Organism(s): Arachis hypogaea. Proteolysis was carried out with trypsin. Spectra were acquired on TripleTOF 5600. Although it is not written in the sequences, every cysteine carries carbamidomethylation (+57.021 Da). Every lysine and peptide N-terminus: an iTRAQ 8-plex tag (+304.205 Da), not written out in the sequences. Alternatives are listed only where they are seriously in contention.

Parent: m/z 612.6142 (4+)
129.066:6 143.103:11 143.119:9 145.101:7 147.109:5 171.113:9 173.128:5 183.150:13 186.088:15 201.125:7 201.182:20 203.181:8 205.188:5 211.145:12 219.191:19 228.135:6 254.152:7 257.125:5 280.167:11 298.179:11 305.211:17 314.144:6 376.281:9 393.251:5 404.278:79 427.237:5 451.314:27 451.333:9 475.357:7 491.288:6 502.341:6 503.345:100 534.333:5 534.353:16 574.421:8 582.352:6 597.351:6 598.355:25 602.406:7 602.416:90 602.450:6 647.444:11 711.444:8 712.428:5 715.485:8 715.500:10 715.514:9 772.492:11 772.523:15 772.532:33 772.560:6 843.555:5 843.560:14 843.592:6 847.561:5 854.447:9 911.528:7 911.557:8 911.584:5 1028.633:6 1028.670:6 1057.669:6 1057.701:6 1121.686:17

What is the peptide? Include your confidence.
VVVLGAAGGIGQPLSLLM(ox)K (almost certain)

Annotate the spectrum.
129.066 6 internal-GA
143.103 11 ?
143.119 9 internal-LG-CO
145.101 7 ?
147.109 5 ?
171.113 9 internal-LG
173.128 5 internal-LS-CO
183.150 13 internal-PL-CO
186.088 15 internal-GQ
201.125 7 internal-LS
201.182 20 ?
203.181 8 ?
205.188 5 ?
211.145 12 internal-PL
219.191 19 ?
228.135 6 internal-GGI
254.152 7 ?
257.125 5 internal-GAAG
280.167 11 ?
298.179 11 ?
305.211 17 cleaved tag
314.144 6 ?
376.281 9 a1
393.251 5 ?
404.278 79 b1
427.237 5 ?
451.314 27 y1
451.333 9 ?
475.357 7 a2
491.288 6 ?
502.341 6 ?
503.345 100 b2
534.333 5 ?
534.353 16 y2-CH4SO
574.421 8 a3
582.352 6 ?
597.351 6 ?
598.355 25 y2
602.406 7 ?
602.416 90 b3
602.450 6 ?
647.444 11 ?
711.444 8 y3
712.428 5 ?
715.485 8 ?
715.500 10 b4
715.514 9 ?
772.492 11 ?
772.523 15 b5
772.532 33 ?
772.560 6 ?
843.555 5 ?
843.560 14 b6
843.592 6 ?
847.561 5 ?
854.447 9 ?
911.528 7 ?
911.557 8 y5
911.584 5 ?
1028.633 6 b9
1028.670 6 ?
1057.669 6 ?
1057.701 6 ?
1121.686 17 y7

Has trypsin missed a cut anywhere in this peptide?
Missed cleavages: none.